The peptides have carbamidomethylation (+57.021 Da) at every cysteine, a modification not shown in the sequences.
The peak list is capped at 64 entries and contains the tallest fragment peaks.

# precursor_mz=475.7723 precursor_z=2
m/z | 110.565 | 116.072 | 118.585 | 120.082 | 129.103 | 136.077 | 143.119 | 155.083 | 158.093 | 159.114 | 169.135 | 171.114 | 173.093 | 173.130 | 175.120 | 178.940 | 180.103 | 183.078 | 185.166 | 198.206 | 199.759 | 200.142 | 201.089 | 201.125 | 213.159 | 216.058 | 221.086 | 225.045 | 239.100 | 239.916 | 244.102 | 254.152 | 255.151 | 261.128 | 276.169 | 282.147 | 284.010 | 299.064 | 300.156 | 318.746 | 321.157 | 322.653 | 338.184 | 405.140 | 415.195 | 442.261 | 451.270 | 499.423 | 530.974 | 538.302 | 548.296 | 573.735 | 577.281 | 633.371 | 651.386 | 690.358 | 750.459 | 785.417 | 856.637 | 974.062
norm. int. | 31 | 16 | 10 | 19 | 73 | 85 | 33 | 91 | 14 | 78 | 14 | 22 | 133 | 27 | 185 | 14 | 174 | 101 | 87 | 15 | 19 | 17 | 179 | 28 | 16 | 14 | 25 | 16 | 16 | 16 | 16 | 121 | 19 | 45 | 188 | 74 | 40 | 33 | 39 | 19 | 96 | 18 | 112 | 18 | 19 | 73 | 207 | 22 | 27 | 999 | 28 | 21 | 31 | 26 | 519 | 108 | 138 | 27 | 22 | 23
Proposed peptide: EAVLSLYR
How sure: likely
Not ruled out: AQ(+0.98)VLSLYR [unlikely]
The evidence is split between these peptides.
Neutral mass: 949.530 Da
Fragment assignments (top candidate): y1 175.120 | y2 338.184 | y3 451.270 | y4 538.302 | y5 651.386 | y6 750.459 | b2 201.089 | b3 300.156 | y1-17 158.093 | y2-17 321.157 | y5-18 633.371 | b2-18 183.078 | b3-18 282.147 | a2 173.093 | int(AV-28) 143.119 | int(AV) 171.114 | int(LS-28) 173.130 | int(VL-28) 185.166 | int(LS) 201.125 | int(VL) 213.159 | Imm-Y 136.077

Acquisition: The sample comes from Homo sapiens. Protease: trypsin. Fragmentation type: HCD.